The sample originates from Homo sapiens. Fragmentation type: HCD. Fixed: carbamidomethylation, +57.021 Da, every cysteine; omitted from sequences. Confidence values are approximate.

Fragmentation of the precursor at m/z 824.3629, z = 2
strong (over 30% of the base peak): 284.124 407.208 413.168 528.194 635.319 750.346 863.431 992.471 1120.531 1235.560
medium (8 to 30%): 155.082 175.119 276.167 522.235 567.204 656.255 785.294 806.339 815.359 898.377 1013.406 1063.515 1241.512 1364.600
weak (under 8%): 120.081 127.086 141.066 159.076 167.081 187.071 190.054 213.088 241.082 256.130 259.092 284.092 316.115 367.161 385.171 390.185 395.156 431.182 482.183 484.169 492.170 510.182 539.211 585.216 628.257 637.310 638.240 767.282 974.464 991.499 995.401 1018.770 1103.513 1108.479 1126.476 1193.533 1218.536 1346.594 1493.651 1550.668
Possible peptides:
1) PGEEDGAELDLN[Deamidated]MTR (prob. 0.99)
Modifications: deamidation on N12; Chemical formula: C66H106N18O29S; Theoretical neutral mass: 1646.7094 Da; Share of listed intensity explained: 94%; Bond coverage: 14 of 14; Protein match: Platelet-derived growth factor subunit B (PDGFB, P01127); Taxon: Homo sapiens; Precursor neutral mass: 1646.711 Da
Fragment ions:
175.12	y1 +R
276.17	y2 +T
407.21	y3 +M
522.24	y4 +N[Deamidated]
635.32	y5 +L
750.35	y6 +D
863.43	y7 +L
992.47	y8 +E
1063.52	y9 +A
1120.53	y10 +G
1235.56	y11 +D
1364.60	y12 +E
1493.65	y13 +E
1550.67	y14 +G
155.08	b2 +PG
284.12	b3 +E
413.17	b4 +E
528.19	b5 +D
585.22	b6 +G
656.26	b7 +A
785.29	b8 +E
898.38	b9 +L
1013.41	b10 +D
1241.51	b12 +LN[Deamidated]
390.19	y3-NH3
974.46	y8-H2O
1103.51	y10-NH3
1218.54	y11-NH3
1346.59	y12-H2O
395.16	b4-H2O
510.18	b5-H2O
567.20	b6-H2O
638.24	b7-H2O
767.28	b8-H2O
995.40	b10-H2O
1108.48	b11-H2O
127.09	a2
256.13	a3
385.17	a4
628.26	a7
815.36	prec-H2O++
159.08	int. GE-CO
187.07	int. GE
241.08	int. EE-H2O
259.09	int. EE
316.12	int. GEE